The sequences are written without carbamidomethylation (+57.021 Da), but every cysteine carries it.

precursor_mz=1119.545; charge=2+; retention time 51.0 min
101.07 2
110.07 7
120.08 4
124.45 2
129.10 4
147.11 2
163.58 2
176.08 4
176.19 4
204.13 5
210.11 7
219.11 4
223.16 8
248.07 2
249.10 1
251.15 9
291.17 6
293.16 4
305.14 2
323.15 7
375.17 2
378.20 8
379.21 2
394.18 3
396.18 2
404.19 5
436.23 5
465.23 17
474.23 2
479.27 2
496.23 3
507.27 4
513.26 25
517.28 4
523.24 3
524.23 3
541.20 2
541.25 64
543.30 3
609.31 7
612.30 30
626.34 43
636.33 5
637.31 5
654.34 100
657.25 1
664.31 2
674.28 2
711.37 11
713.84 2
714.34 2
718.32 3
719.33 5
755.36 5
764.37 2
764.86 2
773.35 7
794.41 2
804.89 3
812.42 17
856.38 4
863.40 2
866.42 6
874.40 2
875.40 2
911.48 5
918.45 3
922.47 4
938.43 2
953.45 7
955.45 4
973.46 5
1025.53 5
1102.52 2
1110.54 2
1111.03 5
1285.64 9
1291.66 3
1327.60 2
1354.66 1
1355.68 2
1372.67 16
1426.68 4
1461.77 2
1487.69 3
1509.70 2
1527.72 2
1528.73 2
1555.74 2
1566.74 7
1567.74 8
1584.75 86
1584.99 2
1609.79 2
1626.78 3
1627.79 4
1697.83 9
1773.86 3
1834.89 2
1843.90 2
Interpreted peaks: 654.34 [b6], 1584.75 [y15], 541.25 [b5], 626.34 [a6], 612.30 [y6], 513.26 [a5], 812.42 [y8], 465.23 [y5], 1372.67 [y13], 711.37 [y7], 1285.64 [y12], 1697.83 [y16], 251.15 [internal-HI], 378.20 [y4], 1567.74 [y15-NH3], 223.16 [internal-HI-CO], 323.15 [internal-GQH], 953.45 [b9], 110.07 [imm. H], 1566.74 [y15-H2O], 291.17 [y3], 866.42 [b8], 404.19 [b4], 637.31 [b6-NH3], 973.46 [y18-NH3(2+)], 1111.03 [p-NH3(2+)], 1025.53 [y10], 755.36 [b14-H2O(2+)], 204.13 [y2], 436.23 [internal-GQHI], 911.48 [y9], 636.33 [b6-H2O], 1627.79 [b15 isotope], 1426.68 [b13], 129.10 [y1-H2O], 120.08 [imm. F], 219.11 [b2], 523.24 [b5-H2O], 394.18 [internal-AGQH], 524.23 [b5-NH3], 1773.86 [b16], 1487.69 [y14], 804.89 [b15-H2O(2+)], 1626.78 [b15], 714.34 [b13(2+) isotope], 1327.60 [b12], 664.31 [b12(2+)], 147.11 [y1], 1834.89 [y17], 1528.73 [b14 isotope], 764.86 [b14(2+) isotope], 379.21 [internal-QHI], 1527.72 [b14], 794.41 [y8-H2O], 375.17 [internal-PYN], 1509.70 [b14-H2O], 713.84 [b13(2+)], 1110.54 [p-H2O(2+)], 674.28 [internal-PDSPYN], 764.37 [b14(2+)], 474.23 [internal-PYNV], 101.07 [imm. Q], 1354.66 [y13-H2O]
Suggested sequence: FAGQHIPDSPYNVTVFSSSGK (very strong)
Modified residues: none
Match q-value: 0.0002
Observed mass: 2237.075 Da

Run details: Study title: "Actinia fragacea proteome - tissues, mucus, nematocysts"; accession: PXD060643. Sample origin: Actinia fragacea. Conditions of this sample: extract: SDT buffer protein extract, trypsin digest. The proteins were cleaved with trypsin. Setup: Q Exactive HF, HCD.